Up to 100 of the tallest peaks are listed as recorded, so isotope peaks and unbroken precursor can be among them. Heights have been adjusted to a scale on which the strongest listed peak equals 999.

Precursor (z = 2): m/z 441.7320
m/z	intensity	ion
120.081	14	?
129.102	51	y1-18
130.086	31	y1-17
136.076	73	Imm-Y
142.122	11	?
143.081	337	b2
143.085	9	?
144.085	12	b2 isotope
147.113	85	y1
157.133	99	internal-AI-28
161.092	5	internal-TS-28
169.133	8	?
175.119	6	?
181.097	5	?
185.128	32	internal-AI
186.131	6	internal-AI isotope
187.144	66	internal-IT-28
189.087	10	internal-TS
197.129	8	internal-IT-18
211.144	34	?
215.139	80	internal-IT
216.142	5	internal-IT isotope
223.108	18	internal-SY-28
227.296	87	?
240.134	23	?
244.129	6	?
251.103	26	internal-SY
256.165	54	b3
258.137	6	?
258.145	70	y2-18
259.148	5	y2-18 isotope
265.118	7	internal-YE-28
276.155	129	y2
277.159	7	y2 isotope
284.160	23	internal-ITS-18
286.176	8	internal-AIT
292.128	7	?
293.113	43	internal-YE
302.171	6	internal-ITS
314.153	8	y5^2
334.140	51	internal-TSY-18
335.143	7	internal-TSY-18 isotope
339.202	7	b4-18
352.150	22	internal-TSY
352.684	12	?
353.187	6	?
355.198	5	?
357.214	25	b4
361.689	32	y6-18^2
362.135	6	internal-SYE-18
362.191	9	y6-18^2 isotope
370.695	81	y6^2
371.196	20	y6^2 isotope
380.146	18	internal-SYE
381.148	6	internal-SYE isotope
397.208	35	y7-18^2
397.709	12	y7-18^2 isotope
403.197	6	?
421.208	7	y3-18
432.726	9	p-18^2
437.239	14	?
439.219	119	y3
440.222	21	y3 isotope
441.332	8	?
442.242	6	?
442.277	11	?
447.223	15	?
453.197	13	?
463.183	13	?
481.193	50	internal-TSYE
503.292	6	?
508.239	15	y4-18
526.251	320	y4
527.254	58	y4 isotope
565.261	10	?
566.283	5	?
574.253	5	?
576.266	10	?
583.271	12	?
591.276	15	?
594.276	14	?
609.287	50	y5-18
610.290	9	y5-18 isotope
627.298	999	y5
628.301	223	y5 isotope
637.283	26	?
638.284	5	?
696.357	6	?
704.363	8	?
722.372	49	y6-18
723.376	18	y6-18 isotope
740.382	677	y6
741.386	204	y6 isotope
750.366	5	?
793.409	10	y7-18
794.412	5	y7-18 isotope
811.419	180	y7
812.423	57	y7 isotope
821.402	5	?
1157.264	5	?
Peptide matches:
1. AAITSYEK: 99%
Mods: none; Monoisotopic mass: 881.4494 Da; Error: -0.0 ppm; Bonds covered: 7 of 7; Protein: High affinity immunoglobulin epsilon receptor subunit gamma (FCER1G, P30273); Location: 53-60; Organism: Homo sapiens; Observed mass: 881.449 Da; Order not fixed by the main ion series: none

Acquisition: Sample source (organism): Homo sapiens. Enzymatic digestion was performed using trypsin. These are HCD spectra acquired on Orbitrap Exploris 480.